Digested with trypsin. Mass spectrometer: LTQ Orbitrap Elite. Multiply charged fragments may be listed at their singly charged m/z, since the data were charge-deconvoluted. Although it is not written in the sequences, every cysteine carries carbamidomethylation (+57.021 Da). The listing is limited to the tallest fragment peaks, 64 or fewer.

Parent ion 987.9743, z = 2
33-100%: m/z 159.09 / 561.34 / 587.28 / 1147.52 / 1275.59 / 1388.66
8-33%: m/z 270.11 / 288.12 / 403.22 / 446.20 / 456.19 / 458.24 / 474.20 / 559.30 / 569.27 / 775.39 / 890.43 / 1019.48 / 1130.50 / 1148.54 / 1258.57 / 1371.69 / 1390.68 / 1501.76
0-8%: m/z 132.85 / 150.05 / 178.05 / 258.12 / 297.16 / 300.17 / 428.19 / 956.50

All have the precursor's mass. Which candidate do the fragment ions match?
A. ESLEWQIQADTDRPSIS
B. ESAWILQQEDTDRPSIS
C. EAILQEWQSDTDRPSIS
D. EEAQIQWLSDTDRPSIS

B; ESAWILQQEDTDRPSIS.

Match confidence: 0.99
Peak assignments: {"159.09": "imm W", "258.12": "internal AW", "270.11": "b3-H2O", "288.12": "b3", "300.17": "internal WI", "403.22": "y4", "446.20": "a4", "456.19": "b4-H2O", "458.24": "internal SAWI", "474.20": "b4", "569.27": "b5-H2O", "587.28": "b5", "775.39": "y7", "890.43": "y8", "956.50": "b8", "1019.48": "y9", "1130.50": "y10-NH3", "1147.52": "y10", "1258.57": "y11-NH3", "1275.59": "y11", "1388.66": "y12", "1501.76": "y13"}